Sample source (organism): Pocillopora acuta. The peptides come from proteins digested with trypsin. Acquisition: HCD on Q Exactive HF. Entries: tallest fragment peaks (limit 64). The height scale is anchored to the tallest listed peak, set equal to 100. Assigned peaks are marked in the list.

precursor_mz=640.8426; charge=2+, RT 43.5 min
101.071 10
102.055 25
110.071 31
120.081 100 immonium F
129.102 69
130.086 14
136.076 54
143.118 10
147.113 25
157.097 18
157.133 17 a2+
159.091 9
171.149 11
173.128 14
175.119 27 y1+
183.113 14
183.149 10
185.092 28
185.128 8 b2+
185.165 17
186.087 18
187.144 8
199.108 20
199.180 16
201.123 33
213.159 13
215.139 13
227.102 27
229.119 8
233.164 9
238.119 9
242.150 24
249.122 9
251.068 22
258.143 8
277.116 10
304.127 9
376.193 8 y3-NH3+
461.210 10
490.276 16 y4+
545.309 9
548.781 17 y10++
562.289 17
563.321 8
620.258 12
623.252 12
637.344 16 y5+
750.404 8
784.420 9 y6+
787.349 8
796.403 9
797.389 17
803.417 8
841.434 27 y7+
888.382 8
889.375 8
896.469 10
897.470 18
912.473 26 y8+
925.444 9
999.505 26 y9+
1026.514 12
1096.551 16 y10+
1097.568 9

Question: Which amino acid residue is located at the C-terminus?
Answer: Arginine (R)

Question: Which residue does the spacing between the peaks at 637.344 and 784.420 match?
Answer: The separation is 147.076, consistent with phenylalanine (F) at residue mass 147.068.

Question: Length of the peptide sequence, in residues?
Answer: Residue count: 12.

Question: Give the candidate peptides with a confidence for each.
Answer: ALPSAGFFPFAR
Conf.: 0.99
Alternative assignments: -

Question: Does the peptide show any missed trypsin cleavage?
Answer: None present.

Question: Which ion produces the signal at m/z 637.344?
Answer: m/z 637.344: y5+, the last 5 residues (FPFAR), charge 1+.

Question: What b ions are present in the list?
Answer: b2.